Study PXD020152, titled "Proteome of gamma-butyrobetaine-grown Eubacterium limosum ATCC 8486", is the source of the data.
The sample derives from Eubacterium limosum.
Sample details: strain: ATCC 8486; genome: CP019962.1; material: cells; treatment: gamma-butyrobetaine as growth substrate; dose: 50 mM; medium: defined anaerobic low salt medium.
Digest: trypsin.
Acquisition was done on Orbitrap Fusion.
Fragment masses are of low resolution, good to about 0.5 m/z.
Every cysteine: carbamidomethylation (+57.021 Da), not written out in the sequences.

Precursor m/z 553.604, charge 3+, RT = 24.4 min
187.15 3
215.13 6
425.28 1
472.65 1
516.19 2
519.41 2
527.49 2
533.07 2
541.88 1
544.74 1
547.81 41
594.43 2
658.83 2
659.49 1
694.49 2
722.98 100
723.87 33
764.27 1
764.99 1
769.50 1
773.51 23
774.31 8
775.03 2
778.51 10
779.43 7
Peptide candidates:
* LTGAENEDKYLYDK, probability 90%
Chemical formula: C73H111N17O27
Theoretical neutral mass: 1657.7835 Da
Cleavages seen: 3 of 13
Peak annotations: [(187.15, "a2+"), (215.13, "b2+"), (547.81, "p-H2O+++"), (694.49, "y11++"), (722.98, "y12++"), (773.51, "y13++")]